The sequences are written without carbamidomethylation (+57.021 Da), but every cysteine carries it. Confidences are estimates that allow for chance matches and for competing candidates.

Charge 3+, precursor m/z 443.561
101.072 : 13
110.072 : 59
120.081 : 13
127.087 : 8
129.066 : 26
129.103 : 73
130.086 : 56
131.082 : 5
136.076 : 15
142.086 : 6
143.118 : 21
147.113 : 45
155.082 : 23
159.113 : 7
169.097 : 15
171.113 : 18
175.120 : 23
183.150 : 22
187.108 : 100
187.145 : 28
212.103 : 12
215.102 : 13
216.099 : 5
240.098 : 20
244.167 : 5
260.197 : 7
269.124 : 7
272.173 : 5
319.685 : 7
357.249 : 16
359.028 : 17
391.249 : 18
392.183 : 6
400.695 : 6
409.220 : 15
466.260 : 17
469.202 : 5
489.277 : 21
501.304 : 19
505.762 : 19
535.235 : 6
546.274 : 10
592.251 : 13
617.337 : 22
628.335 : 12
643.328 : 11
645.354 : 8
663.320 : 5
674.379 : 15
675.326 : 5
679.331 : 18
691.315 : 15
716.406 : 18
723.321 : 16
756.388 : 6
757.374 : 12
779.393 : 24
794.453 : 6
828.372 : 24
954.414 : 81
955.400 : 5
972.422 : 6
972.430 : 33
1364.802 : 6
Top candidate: [Gln->pyro-Glu]-QQGTHGVHGSPLK
Probability correct: 0.99
Modifications: cyclisation to pyroglutamate on the N-terminus
Chemical formula: C57H89N19O18
Calculated monoisotopic mass: 1327.6633 Da
Intensity explained: 45%
Protein: Transketolase (BJF96_g2608, A0A2J8FS45)
Position in protein: 257-269
Taxon: Verticillium dahliae
Measured neutral mass: 1327.661 Da
Fragment annotation:
147.113	y1
260.197	y2
357.249	y3
501.304	y5
319.685	y6^2
794.453	y8
466.260	y9^2
240.098	b2
592.251	b6
691.315	b7
828.372	b8
972.430	b10
129.103	y1-H2O
130.086	y1-NH3
954.414	b10-H2O
955.400	b10-NH3
212.103	a2
269.124	a3
663.320	a7
101.072	immonium Q
110.072	immonium H

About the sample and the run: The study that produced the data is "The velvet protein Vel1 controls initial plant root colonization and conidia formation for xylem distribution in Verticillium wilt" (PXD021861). Source species: Verticillium dahliae JR2. Recorded for this sample: strain: JR2; material: mycelium; medium: potato dextrose medium; time: 72 h growth; extract: GFP-Trap affinity pull-down. Proteins were digested with trypsin. Acquisition instrument: Q Exactive HF. These are deconvoluted peaks, so an ion of higher charge, the precursor included, can appear at its 1+ m/z.